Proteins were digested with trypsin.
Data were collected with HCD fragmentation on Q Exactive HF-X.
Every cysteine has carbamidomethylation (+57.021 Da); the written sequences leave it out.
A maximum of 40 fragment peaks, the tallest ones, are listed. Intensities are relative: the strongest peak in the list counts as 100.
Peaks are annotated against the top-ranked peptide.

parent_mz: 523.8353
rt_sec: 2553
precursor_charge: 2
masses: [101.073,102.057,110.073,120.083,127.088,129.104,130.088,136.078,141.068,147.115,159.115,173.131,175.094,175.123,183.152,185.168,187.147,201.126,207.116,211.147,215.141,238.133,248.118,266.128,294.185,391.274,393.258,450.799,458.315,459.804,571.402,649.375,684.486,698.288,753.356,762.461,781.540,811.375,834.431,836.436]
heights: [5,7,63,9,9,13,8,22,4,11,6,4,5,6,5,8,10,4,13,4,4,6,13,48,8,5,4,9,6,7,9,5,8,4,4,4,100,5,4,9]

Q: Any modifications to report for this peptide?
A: No, none to report.

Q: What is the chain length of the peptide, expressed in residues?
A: Number of residues: 10.

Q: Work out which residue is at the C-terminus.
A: The residue is arginine (R).

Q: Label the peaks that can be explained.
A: {"175.123": "y1", "458.315": "y4", "571.402": "y5", "684.486": "y6", "781.540": "y7", "391.274": "y7 2+", "459.804": "y8 2+", "266.128": "b3", "248.118": "b3-H2O", "101.073": "a2", "238.133": "a3", "183.152": "int. PL-CO", "211.147": "int. PL", "110.073": "immonium H"}

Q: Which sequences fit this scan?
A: AGHPLLLIGR (99%)

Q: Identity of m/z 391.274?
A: m/z: 391.274 | Ion: y7 2+ | Description: the last 7 residues (PLLLIGR), charge 2+

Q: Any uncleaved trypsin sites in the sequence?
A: Zero missed sites.

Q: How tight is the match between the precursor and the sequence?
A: A theoretical m/z of 523.8271 puts the error at +15.7 ppm.

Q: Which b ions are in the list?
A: b3.